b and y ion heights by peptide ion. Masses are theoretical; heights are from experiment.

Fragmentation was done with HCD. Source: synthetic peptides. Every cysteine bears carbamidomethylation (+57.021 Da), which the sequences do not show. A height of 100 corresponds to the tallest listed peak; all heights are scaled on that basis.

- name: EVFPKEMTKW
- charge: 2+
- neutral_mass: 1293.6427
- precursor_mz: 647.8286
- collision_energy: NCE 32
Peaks
205.097: 62 y1
229.118: 100 b2
333.192: 22 y2
434.240: 9 y3
460.239: 51 y7²⁺
533.773: 28 y8²⁺
565.280: 14 y4
694.323: 18 y5
730.377: 10 b6
822.418: 23 y6
861.417: 9 b7
919.471: 96 y7
962.465: 9 b8
1066.539: 27 y8
1090.560: 9 b9

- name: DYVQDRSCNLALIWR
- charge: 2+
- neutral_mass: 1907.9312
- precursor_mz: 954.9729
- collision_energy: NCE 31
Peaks
175.119: 23 y1
279.098: 12 b2
361.198: 11 y2
378.166: 5 b3
474.282: 8 y3
569.733: 2 b9²⁺
587.366: 6 y4
626.275: 7 b10²⁺
644.851: 61 y10²⁺
658.404: 6 y5
661.793: 8 b11²⁺
702.364: 2 y11²⁺
718.335: 3 b12²⁺
766.394: 2 y12²⁺
771.488: 2 y6
815.928: 1 y13²⁺
885.531: 4 y7
897.459: 100 y14²⁺
1024.415: 2 b8
1045.561: 2 y8
1132.593: 10 y9
1138.458: 3 b9
1251.542: 2 b10
1322.579: 7 b11
1435.663: 8 b12
1548.748: 7 b13
1734.827: 5 b14

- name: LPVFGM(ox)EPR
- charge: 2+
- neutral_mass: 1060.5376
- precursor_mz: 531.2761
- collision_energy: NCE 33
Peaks
175.119: 2 y1
211.144: 28 b2
272.172: 24 y2
310.213: 9 b3
376.673: 4 y6²⁺
401.214: 3 y3
426.208: 2 y7²⁺
457.281: 3 b4
474.734: 69 y8²⁺
548.250: 4 y4
605.271: 32 y5
752.340: 100 y6
790.380: 2 b7
851.408: 42 y7
948.461: 13 y8

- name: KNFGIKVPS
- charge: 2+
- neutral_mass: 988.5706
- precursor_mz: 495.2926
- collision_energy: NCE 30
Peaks
106.050: 12 y1
203.103: 100 y2
243.145: 2 b2
302.171: 5 y3
390.214: 2 b3
394.245: 4 b7²⁺
430.266: 2 y4
442.771: 6 b8²⁺
560.319: 9 b5
600.372: 2 y6
688.414: 9 b6
747.440: 3 y7
787.482: 36 b7
861.483: 4 y8

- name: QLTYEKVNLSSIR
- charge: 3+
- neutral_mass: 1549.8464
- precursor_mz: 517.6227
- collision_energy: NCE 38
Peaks
175.119: 28 y1
242.150: 6 b2
288.203: 4 y2
375.235: 18 y3
458.782: 15 y8²⁺
462.267: 68 y4
523.304: 6 y9²⁺
575.351: 38 y5
604.835: 7 y10²⁺
655.359: 4 y11²⁺
689.394: 100 y6
788.462: 64 y7
916.557: 24 y8
1045.600: 19 y9

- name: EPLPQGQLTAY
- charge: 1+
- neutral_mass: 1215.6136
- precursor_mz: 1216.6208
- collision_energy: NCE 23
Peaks
565.298: 5 b5
595.309: 3 y5
622.320: 3 b6
652.330: 4 y6
750.378: 12 b7
863.462: 24 b8
877.441: 100 y8
964.510: 19 b9
990.525: 13 y9
1035.547: 36 b10
1087.578: 2 y10

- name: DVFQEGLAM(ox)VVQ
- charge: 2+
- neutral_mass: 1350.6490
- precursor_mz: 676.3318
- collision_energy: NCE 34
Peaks
147.076: 100 y1
215.103: 21 b2
246.145: 37 y2
345.213: 3 y3
362.171: 8 b3
490.230: 5 b4
492.249: 3 y4
563.286: 2 y5
619.272: 7 b5
676.294: 7 b6
733.391: 2 y7
789.378: 9 b7
860.415: 18 b8
1007.450: 11 b9
1106.519: 2 b10

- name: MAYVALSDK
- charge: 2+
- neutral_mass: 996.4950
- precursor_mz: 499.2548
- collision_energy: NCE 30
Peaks
147.113: 26 y1
203.085: 53 b2
262.140: 9 y2
349.172: 30 y3
366.148: 27 b3
398.216: 3 y7²⁺
462.256: 22 y4
465.217: 1 b4
533.293: 83 y5
632.361: 55 y6
795.425: 100 y7
866.462: 55 y8

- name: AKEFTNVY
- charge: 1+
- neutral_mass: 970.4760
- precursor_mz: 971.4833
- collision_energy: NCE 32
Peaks
182.081: 6 y1
200.139: 57 b2
281.150: 6 y2
329.182: 64 b3
395.193: 12 y3
476.250: 45 b4
577.298: 46 b5
691.341: 55 b6
790.409: 100 b7